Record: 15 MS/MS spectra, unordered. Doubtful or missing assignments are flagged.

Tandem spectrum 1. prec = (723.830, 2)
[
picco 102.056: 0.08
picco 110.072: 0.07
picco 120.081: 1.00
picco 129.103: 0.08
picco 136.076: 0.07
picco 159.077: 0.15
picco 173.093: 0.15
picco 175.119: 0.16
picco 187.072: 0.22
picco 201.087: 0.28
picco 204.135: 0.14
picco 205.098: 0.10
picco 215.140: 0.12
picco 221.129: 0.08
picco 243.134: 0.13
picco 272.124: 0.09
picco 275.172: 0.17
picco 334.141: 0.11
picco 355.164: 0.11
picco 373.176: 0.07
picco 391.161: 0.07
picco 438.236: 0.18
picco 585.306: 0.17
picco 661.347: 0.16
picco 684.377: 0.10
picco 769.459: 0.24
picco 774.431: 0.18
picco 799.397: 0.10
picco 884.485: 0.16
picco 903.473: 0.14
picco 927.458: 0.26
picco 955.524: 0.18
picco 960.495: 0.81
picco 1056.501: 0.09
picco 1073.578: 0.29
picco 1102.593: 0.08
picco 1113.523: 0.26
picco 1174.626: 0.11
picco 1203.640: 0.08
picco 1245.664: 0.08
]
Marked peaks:
* 120.081 = immonium F
* 927.458 = y9
* 1113.523 = y11
* 187.072 = b2
* 438.236 = y4
* 585.306 = y5
* 275.172 = y3
* 159.077 = a2
* 204.135 = y2
* 334.141 = b3
* 684.377 = y6
* 799.397 = y7
* 205.098 = internal FG
* 1056.501 = y10
* 102.056 = immonium E
* 129.103 = y1-H2O
* 136.076 = immonium Y
* 391.161 = b4
Possible peptides:
1. DAFGEGADVFYAGK [confident]
Modified residues: none
Formula: C66H91N15O22
Share of listed intensity explained: 47%
Species: Streptomyces rimosus

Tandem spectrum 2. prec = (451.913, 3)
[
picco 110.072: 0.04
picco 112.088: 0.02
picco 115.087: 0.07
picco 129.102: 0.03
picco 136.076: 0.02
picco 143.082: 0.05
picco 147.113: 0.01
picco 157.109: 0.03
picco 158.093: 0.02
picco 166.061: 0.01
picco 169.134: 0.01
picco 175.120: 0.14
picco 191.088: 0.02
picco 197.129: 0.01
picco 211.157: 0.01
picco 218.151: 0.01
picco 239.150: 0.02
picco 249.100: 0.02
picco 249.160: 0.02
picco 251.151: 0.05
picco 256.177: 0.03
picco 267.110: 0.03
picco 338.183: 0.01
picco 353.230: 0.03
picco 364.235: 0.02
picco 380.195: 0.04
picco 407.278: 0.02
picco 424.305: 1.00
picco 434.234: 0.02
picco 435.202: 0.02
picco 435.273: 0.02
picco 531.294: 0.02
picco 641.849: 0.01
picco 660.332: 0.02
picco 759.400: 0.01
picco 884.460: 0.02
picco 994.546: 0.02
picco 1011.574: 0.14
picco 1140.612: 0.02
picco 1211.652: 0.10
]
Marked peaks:
* 175.120 = y1
* 1011.574 = y9
* 1211.652 = y11
* 115.087 = a2
* 143.082 = b2
* 157.109 = y1-H2O
* 353.230 = internal PVR
* 1140.612 = y10
* 158.093 = y1-NH3
* 112.088 = immonium R-NH3
* 994.546 = y9-NH3
* 641.849 = y12²⁺
Possible peptides:
1. AAAEPVRDQAVAR [fairly confident]
Modified residues: none
Formula: C56H96N20O19
Share of listed intensity explained: 29%
Species: Streptomyces rimosus

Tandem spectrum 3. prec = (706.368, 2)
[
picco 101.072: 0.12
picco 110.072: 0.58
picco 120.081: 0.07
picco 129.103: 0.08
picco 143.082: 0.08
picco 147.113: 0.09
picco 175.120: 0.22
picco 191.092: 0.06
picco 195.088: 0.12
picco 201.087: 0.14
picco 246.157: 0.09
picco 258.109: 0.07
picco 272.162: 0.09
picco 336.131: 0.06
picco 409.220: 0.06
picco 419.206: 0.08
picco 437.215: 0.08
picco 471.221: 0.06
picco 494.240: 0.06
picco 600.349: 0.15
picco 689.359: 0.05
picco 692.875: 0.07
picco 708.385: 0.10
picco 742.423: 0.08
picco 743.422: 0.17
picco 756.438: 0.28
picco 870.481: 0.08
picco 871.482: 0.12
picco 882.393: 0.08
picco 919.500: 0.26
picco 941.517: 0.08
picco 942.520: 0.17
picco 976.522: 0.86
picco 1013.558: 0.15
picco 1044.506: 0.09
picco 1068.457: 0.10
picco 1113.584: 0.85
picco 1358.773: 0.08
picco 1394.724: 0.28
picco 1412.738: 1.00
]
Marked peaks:
* 101.072 = immonium Q
* 870.481 = y9
* 742.423 = y8
* 941.517 = y10
* 143.082 = b2
* 471.221 = b5
Possible peptides:
1. AAEQAAQGAAALSRP [fairly confident]
Modified residues: none
Formula: C58H98N20O21
Share of listed intensity explained: 7%
Species: Streptomyces rimosus

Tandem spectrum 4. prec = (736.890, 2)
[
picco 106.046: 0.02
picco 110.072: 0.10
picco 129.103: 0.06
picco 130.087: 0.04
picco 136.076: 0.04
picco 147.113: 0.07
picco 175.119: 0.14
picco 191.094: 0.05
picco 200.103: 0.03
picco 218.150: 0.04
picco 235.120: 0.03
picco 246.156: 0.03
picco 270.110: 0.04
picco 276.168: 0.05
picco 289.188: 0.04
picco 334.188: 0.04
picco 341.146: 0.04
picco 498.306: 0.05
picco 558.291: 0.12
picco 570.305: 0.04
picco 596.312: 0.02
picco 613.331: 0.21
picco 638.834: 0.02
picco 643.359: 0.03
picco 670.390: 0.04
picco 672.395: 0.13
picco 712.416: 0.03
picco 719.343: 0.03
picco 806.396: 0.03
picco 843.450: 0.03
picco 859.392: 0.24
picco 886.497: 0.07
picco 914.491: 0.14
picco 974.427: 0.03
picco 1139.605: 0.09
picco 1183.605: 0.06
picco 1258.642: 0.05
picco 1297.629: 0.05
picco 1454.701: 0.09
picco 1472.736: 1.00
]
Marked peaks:
* 613.331 = b6
* 914.491 = b9
* 558.291 = y6
* 147.113 = y1
* 886.497 = a9
* 129.103 = y1-H2O
* 1183.605 = b12
* 130.087 = y1-NH3
* 270.110 = internal PGD
* 218.150 = y2
* 289.188 = y3
* 341.146 = internal APGD
* 712.416 = b7
* 843.450 = b8
* 596.312 = b6-NH3
Possible peptides:
1. RLTGNAVMAPGDAAK picked at isotope +1 [fairly confident]
Modified residues: none
Formula: C61H106N20O20S
Share of listed intensity explained: 30%

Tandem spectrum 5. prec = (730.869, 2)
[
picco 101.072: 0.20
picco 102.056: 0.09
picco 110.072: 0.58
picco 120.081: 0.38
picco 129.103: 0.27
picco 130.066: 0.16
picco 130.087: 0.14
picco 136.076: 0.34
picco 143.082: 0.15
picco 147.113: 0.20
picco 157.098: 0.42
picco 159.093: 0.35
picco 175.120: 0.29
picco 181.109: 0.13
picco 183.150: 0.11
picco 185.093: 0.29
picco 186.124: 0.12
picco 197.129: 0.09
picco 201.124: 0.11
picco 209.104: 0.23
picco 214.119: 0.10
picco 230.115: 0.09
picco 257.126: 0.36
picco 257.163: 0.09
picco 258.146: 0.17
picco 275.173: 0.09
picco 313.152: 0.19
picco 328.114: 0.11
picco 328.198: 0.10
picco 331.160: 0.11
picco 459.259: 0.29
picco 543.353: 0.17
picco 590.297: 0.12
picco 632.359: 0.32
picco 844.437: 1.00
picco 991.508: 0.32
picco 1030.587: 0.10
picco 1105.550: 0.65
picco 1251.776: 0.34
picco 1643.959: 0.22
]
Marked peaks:
* 844.437 = y7
* 1105.550 = y9
* 120.081 = immonium F
* 257.126 = b3
* 632.359 = y5
* 991.508 = y8
* 175.120 = y1
* 143.082 = b2
Possible peptides:
1. AANVNFPDALLC[+57.0215]R [confident]
Modified residues: carbamidomethylation on C12
Formula: C63H101N19O19S
Share of listed intensity explained: 36%
Species: Streptomyces rimosus

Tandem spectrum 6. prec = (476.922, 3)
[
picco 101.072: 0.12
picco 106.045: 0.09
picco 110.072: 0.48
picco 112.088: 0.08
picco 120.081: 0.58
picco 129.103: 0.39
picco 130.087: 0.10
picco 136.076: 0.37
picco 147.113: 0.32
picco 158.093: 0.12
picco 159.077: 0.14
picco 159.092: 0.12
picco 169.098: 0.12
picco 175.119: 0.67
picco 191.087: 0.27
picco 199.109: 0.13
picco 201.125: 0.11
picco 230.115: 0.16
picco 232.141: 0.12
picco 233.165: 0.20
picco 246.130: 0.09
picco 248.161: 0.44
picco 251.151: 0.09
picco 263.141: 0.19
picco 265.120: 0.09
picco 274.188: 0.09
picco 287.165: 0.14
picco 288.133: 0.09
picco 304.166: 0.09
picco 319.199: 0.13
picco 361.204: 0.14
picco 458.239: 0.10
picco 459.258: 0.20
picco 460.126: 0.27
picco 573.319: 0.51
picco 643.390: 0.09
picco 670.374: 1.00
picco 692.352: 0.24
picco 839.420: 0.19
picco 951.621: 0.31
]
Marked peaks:
* 670.374 = y6
* 175.119 = y1
* 573.319 = y5
* 287.165 = y5²⁺
* 158.093 = y1-NH3
* 112.088 = immonium R-NH3
Possible peptides:
1. TSTSPTALPPAVMR [tentative]

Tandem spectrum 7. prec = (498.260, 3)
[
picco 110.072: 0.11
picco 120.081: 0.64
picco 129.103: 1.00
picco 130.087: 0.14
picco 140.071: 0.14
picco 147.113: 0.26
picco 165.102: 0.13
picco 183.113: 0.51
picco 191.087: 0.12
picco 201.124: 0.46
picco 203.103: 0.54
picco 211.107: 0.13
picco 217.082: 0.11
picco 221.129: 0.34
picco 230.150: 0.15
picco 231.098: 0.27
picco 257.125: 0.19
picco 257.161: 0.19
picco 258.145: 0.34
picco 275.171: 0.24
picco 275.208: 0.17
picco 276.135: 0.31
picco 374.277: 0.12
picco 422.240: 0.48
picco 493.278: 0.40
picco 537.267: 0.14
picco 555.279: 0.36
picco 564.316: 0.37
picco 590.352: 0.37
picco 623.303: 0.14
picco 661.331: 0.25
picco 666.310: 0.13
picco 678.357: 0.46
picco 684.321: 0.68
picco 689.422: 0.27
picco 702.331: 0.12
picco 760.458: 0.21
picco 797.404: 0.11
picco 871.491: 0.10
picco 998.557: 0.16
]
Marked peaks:
* 129.103 = y1-H2O
* 684.321 = b6-H2O
* 120.081 = immonium F
* 422.240 = y3
* 678.357 = y6
* 201.124 = a2
* 493.278 = y4
* 564.316 = y5
* 555.279 = b5-H2O
* 258.145 = y2-NH3
* 276.135 = internal FQ
* 147.113 = y1
* 661.331 = y6-NH3
* 275.171 = y2
* 257.161 = y2-H2O
* 257.125 = internal NAA
* 230.150 = internal TK
* 130.087 = y1-NH3
* 211.107 = b2-H2O
* 702.331 = b6
* 797.404 = b7-H2O
Possible peptides:
1. EVTKDEINAAFQK [confident]
Modified residues: none
Formula: C65H105N17O23
Share of listed intensity explained: 64%
Species: Streptomyces rimosus

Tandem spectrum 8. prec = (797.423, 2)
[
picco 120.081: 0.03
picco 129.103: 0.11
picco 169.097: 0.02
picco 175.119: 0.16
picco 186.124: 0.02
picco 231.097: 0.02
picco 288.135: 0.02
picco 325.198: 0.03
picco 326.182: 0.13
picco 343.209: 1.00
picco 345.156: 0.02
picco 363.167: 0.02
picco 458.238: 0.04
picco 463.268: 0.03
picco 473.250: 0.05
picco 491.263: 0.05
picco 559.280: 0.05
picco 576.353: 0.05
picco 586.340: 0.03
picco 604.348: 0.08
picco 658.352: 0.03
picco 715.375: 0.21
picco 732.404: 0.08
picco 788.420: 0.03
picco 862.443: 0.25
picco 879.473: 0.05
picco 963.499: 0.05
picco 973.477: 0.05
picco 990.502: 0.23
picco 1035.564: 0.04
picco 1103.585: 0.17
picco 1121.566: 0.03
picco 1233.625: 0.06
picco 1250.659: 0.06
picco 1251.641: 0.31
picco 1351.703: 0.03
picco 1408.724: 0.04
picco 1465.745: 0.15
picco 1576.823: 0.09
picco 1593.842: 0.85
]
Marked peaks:
* 343.209 = y3
* 1593.842 = precursor
* 1251.641 = b12
* 862.443 = y8
* 990.502 = y9
* 715.375 = y7
* 1103.585 = y10
* 175.119 = y1
* 1465.745 = y14
* 326.182 = b4-H2O
* 604.348 = b6
* 732.404 = b7
* 1250.659 = y11
* 1233.625 = b12-H2O
* 576.353 = a6
* 879.473 = b8
* 559.280 = y5
* 973.477 = y9-NH3
* 491.263 = b5
* 473.250 = b5-H2O
* 1408.724 = y13
* 1035.564 = b10
* 458.238 = y4
* 788.420 = precursor-H2O²⁺
* 586.340 = b6-H2O
* 1351.703 = y12
* 463.268 = a5
* 120.081 = immonium F
* 325.198 = y3-H2O
* 658.352 = y6
* 186.124 = b2
* 169.097 = b2-NH3
* 363.167 = internal GGTF
Possible peptides:
1. KGGTFLQFGVTDPAR [confident]
Modified residues: none
Formula: C72H112N20O21
Share of listed intensity explained: 93%
Species: Streptomyces rimosus

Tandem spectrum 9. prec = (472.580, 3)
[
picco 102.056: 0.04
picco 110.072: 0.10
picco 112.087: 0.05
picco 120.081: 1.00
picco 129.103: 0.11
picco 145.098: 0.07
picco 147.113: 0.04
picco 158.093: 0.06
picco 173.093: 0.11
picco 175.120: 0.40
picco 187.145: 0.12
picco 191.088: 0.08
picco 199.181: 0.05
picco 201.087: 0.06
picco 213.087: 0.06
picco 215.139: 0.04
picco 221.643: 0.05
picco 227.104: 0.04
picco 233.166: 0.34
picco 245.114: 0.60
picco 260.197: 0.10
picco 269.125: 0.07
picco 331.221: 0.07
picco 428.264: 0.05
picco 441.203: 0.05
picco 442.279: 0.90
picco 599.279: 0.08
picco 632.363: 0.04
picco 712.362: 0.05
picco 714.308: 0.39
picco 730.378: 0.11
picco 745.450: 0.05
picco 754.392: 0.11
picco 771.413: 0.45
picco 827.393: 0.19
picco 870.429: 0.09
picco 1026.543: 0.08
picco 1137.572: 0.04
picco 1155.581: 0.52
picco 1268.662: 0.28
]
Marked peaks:
* 120.081 = immonium F
* 442.279 = y4
* 1155.581 = y10
* 175.120 = y1
* 233.166 = a2
* 1268.662 = y11
* 870.429 = y8
* 1026.543 = y9
* 213.087 = internal DP
* 158.093 = y1-NH3
* 112.087 = immonium R-NH3
* 221.643 = y4²⁺
* 1137.572 = y10-H2O
* 102.056 = immonium E
Possible peptides:
1. FIERPTDDPAVR [confident]
Modified residues: none
Formula: C62H98N18O20
Share of listed intensity explained: 55%
Species: Streptomyces rimosus

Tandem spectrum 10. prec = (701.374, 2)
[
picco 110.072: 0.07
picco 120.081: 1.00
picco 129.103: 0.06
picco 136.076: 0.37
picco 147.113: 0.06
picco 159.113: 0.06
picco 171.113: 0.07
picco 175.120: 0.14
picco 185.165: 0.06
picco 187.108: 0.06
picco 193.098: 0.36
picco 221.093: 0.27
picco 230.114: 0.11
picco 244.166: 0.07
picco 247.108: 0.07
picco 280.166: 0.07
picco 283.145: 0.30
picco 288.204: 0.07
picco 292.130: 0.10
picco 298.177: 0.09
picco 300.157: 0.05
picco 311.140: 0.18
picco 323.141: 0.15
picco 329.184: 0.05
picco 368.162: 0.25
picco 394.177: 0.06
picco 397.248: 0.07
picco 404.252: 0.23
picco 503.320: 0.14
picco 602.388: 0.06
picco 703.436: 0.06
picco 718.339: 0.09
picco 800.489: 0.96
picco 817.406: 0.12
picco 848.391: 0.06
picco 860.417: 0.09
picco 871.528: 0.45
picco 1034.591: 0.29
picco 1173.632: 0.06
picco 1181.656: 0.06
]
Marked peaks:
* 120.081 = immonium F
* 800.489 = y8
* 871.528 = y9
* 136.076 = immonium Y
* 193.098 = a2
* 283.145 = internal YF-CO
* 1034.591 = y10
* 221.093 = b2
* 368.162 = b3
* 404.252 = y4
* 311.140 = internal YF
* 503.320 = y5
* 298.177 = internal PTV
* 280.166 = internal PTV-H2O
* 171.113 = internal GL
* 397.248 = internal PTVV
* 187.108 = internal VS
* 1181.656 = y11
* 159.113 = internal VS-CO
* 703.436 = y7
* 147.113 = y1
* 129.103 = y1-H2O
* 602.388 = y6
Possible peptides:
1. GYFYAPTVVSGLK [confident]
Modified residues: none
Formula: C68H100N14O18
Share of listed intensity explained: 80%
Species: Streptomyces rimosus

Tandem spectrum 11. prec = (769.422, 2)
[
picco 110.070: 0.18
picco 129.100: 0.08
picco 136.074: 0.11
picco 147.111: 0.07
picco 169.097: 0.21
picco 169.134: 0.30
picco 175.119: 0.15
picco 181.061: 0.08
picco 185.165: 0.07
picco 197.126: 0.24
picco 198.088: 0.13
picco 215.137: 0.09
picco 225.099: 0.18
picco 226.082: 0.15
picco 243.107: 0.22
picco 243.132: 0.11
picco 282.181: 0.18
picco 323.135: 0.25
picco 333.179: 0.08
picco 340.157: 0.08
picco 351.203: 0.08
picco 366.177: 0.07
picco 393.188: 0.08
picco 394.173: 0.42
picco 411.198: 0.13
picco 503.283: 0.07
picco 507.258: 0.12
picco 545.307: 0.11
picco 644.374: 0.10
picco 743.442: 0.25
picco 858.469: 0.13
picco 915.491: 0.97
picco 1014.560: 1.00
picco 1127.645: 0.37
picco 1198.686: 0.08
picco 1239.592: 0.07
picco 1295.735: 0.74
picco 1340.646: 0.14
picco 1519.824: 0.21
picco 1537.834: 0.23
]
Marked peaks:
* 1014.560 = y10
* 915.491 = y9
* 1295.735 = y13
* 394.173 = b4-NH3
* 1127.645 = y11
* 323.135 = b3-NH3
* 743.442 = y7
* 1537.834 = precursor
* 243.107 = b2
* 169.097 = internal PA
* 282.181 = internal PAI
* 225.099 = b2-H2O
* 175.119 = y1
* 226.082 = b2-NH3
* 411.198 = b4
* 858.469 = y8
* 507.258 = b5-NH3
* 545.307 = y5
* 644.374 = y6
* 1198.686 = y12
* 393.188 = b4-H2O
Possible peptides:
1. QNPAIVGDVVGEALR [confident]
Modified residues: none
Formula: C66H112N20O22
Share of listed intensity explained: 73%
Species: Streptomyces rimosus

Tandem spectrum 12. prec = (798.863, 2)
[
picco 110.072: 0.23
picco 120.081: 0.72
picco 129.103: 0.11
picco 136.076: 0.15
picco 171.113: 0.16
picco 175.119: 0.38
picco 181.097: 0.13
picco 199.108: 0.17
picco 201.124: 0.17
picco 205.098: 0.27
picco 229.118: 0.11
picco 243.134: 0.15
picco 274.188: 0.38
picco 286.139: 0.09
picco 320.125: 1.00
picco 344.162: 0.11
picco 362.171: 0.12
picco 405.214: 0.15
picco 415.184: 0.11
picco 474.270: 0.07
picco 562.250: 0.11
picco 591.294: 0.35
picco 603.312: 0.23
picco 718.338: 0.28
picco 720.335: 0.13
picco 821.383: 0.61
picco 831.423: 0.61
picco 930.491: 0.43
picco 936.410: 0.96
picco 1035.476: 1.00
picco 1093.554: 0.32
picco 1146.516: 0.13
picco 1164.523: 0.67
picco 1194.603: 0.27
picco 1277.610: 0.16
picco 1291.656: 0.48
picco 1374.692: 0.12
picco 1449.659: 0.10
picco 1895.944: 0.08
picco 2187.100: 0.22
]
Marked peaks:
* 1035.476 = y9
* 320.125 = b3
* 936.410 = y8
* 120.081 = immonium F
* 1164.523 = y10
* 821.383 = y7
* 175.119 = y1
* 274.188 = y2
* 591.294 = y5
* 205.098 = b2
* 201.124 = internal DL-CO
* 1277.610 = y11
* 243.134 = internal LE
* 1146.516 = y10-H2O
* 720.335 = y6
* 229.118 = internal DL
* 415.184 = internal GDLE
* 562.250 = b5
* 1449.659 = y13
* 286.139 = internal GDL
Possible peptides:
1. FGDLEVDTEGMEVR [confident]
Modified residues: none
Formula: C67H105N17O26S
Share of listed intensity explained: 63%
Species: Streptomyces rimosus

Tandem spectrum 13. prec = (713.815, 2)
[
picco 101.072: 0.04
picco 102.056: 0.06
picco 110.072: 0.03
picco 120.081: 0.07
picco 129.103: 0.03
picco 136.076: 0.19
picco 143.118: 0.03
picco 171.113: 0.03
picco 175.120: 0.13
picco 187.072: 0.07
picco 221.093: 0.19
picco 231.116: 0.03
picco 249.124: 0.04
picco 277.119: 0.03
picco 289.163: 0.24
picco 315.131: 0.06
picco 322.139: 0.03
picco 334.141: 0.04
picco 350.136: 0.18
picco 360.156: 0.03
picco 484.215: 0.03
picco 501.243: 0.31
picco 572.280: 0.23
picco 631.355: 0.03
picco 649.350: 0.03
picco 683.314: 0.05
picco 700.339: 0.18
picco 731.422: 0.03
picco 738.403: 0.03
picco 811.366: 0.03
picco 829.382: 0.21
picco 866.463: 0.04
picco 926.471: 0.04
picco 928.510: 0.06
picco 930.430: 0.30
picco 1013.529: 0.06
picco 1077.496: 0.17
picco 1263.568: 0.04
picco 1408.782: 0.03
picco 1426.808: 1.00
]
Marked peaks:
* 501.243 = y5
* 930.430 = y9
* 289.163 = y3
* 572.280 = y6
* 829.382 = y8
* 221.093 = b2
* 136.076 = immonium Y
* 700.339 = y7
* 350.136 = b3
* 1077.496 = y10
* 175.120 = y1
* 120.081 = immonium F
* 187.072 = internal GE
* 102.056 = immonium E
* 683.314 = y7-NH3
* 101.072 = immonium Q
* 1263.568 = y12
* 249.124 = internal FT
* 334.141 = internal GEF
* 811.366 = y8-H2O
* 322.139 = a3
* 484.215 = y5-NH3
* 277.119 = internal EF
Possible peptides:
1. YGEFTEQAPDGGR [confident]
Modified residues: none
Formula: C61H87N17O23
Share of listed intensity explained: 64%
Species: Streptomyces rimosus

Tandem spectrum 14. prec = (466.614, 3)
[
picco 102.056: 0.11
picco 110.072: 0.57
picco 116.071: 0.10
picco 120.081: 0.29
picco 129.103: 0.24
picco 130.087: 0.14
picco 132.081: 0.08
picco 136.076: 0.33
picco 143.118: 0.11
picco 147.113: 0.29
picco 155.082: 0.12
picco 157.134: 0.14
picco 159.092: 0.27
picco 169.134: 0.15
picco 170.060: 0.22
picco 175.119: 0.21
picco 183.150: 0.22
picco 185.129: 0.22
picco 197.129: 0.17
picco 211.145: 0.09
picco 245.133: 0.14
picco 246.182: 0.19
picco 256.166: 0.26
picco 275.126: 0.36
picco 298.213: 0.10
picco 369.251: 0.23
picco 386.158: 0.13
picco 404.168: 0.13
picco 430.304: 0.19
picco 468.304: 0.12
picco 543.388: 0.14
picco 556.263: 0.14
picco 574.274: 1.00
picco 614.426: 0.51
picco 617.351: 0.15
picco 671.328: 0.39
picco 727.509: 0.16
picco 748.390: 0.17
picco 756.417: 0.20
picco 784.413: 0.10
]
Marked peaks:
* 574.274 = b5
* 110.072 = immonium H
* 614.426 = y6
* 671.328 = b6
* 275.126 = b2
* 147.113 = y1
* 256.166 = internal ALA
* 129.103 = y1-H2O
* 369.251 = internal IALA
* 185.129 = internal IA
* 183.150 = internal PI-CO
* 756.417 = a7
* 430.304 = y4
* 246.182 = y2
* 727.509 = y7
* 543.388 = y5
* 157.134 = internal IA-CO
* 130.087 = y1-NH3
* 556.263 = b5-H2O
* 386.158 = b3-H2O
* 404.168 = b3
* 155.082 = internal GP
* 102.056 = immonium E
* 784.413 = b7
* 298.213 = internal IAL
* 211.145 = internal PI
Possible peptides:
1. HHELGPIALALVK [confident]
Modified residues: none
Formula: C65H108N18O16
Share of listed intensity explained: 72%
Species: Streptomyces rimosus

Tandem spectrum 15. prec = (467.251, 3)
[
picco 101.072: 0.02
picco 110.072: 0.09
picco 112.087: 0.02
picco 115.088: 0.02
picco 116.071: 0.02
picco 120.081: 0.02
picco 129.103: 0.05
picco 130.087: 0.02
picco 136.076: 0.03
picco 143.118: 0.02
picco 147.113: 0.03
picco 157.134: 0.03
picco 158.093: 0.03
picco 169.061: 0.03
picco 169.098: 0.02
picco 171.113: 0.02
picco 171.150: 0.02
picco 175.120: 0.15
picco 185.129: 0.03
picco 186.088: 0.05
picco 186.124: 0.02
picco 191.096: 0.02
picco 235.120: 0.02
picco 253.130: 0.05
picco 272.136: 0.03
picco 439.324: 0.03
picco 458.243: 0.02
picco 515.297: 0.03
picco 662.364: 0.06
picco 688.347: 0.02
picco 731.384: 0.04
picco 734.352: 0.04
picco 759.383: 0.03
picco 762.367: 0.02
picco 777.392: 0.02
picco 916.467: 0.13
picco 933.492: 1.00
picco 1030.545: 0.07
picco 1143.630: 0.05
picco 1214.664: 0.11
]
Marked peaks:
* 175.120 = y1
* 1214.664 = y11
* 1030.545 = y9
* 186.088 = b2
* 1143.630 = y10
* 158.093 = a2
* 169.061 = b2-NH3
* 112.087 = immonium R-NH3
* 101.072 = immonium Q
Possible peptides:
1. GQALVAQTQDGRR [fairly confident]
Modified residues: none
Formula: C56H98N22O20
Share of listed intensity explained: 21%
Species: Streptomyces rimosus

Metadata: This sample is of Streptomyces rimosus subsp. rimosus origin. Digest: trypsin. What were the spectra measured on? Q Exactive HF. Peaks come from MaxQuant's processed lists, in which most multiply charged fragments are given as 1+.